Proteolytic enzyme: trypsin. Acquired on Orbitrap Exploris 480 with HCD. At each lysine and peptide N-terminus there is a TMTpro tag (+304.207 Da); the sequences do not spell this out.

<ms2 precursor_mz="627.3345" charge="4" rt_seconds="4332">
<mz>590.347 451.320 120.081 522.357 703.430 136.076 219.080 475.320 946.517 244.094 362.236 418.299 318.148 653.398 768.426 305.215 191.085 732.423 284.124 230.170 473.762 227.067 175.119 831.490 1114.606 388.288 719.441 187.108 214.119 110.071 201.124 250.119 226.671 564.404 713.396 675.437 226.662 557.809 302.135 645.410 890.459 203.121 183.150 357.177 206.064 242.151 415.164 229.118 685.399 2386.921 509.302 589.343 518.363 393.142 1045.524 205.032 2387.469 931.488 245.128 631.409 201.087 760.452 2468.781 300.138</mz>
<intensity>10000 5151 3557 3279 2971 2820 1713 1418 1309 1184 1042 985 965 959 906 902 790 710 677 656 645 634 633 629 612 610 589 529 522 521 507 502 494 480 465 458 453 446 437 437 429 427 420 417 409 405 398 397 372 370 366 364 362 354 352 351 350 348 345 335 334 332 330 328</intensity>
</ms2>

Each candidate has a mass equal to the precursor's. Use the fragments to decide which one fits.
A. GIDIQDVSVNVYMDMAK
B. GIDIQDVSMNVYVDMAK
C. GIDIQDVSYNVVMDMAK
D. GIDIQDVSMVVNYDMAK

GIDIQDVSMVVNYDMAK, choice D.

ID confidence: 0.99
Annotated peaks: b3 at 590.347 | y1 at 451.320 | y2 at 522.357 | b4 at 703.430 | Imm-Y at 136.076 | internal SM at 219.080 | b2 at 475.320 | b6 at 946.517 | internal QD at 244.094 | b1 at 362.236 | internal VSM at 318.148 | y3 at 653.398 | y4 at 768.426 | tag ion at 305.215 | internal SM-CO at 191.085 | internal DVS-H2O at 284.124 | b5 at 831.490 | b8-H2O at 1114.606 | internal VS at 187.108 | internal VN at 214.119 | internal ID-CO at 201.124 | a4 at 675.437 | internal DVS at 302.135 | internal DIQ at 357.177 | internal IQ at 242.151 | internal ID at 229.118 | internal NYD at 393.142 | y6 at 1045.524 | y5 at 931.488 | internal VSM-H2O at 300.138